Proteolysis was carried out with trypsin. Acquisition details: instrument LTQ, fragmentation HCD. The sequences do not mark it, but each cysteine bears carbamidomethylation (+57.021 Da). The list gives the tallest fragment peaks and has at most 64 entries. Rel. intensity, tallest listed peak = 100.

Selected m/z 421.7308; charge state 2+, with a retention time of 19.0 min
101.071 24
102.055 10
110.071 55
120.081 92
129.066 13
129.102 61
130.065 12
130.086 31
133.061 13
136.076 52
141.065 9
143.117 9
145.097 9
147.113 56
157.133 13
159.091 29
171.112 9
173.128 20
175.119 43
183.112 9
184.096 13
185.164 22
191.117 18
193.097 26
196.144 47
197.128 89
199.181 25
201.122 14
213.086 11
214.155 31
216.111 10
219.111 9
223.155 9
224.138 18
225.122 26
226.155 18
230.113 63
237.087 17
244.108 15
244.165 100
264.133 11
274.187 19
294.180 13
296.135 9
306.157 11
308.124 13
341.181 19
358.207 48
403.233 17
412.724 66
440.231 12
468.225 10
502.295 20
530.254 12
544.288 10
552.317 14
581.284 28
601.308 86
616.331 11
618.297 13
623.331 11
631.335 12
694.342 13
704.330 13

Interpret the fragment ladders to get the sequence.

The precursor m/z of 421.7308 at charge 2+ translates to a neutral mass of 841.447 Da.

In the y series, reading runs from the C-terminus and begins at water plus a proton (19.018):
y1 147.113: +128.095 = K
y2 244.165: +97.052 = P
y3 358.207: +114.042 = N
y4 544.288: +186.081 = W
y5 601.308: +57.020 = G
Going from the last y ion to the whole peptide (MH+): 241.15 = possibly L/I + Q

Reading, N- to C-terminus: <241.15>GWNPK (unresolved stretches are given as masses).

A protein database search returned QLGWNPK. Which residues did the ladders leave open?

Gap 241.15 -> QL (241.143)
Total: 841.445 Da calculated, 841.447 Da from the precursor.

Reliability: 0.99
Annotation:
147.113: y1
244.165: y2
358.207: y3
544.288: y4
601.308: y5
129.102: y1-H2O
130.086: y1-NH3
226.155: y2-H2O
341.181: y3-NH3
264.133: y4-NH3++
224.138: b2-H2O
225.122: b2-NH3
468.225: b4-NH3
581.284: b5-H2O
101.071: a1
214.155: a2
412.724: precursor-H2O++
159.091: W immonium